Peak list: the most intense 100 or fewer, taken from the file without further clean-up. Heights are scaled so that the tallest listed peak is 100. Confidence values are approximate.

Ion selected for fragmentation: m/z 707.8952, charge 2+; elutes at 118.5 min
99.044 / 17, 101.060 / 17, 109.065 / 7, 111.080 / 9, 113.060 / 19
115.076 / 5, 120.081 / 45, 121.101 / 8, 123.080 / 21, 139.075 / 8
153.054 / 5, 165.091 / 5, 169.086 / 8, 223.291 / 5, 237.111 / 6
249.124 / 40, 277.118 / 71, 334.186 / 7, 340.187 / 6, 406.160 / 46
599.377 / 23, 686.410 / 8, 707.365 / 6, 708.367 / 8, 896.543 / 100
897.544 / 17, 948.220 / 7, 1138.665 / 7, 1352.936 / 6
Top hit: FEELPLSPELLK
Certainty: fairly high
Also possible: none close
Mods: none | Elemental formula: C67H107N13O20 | Precursor mass error: +0.2 ppm | Intensity explained: 67% | Backbone bonds with an ion: 5 of 11 | Precursor neutral mass: 1413.776 Da | Residues whose order the peaks leave open: F1-E2, P5-L6, P8-K12
Fragment matches: 120.081 [F immonium]; 249.124 [a2]; 277.118 [b2]; 340.187 [ELP internal]; 406.160 [b3]; 599.377 [y5]; 686.410 [y6]; 896.543 [y8]; 897.544 [y8 M+1]; 1138.665 [y10]

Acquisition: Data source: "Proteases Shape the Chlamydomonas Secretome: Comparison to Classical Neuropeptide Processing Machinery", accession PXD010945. Organism(s): Chlamydomonas reinhardtii. Sample conditions: material: soluble secretome of mating gametes; extract: SDS-PAGE gel slice, tryptic digest. The protease used was trypsin. The peptides were measured on Orbitrap Fusion.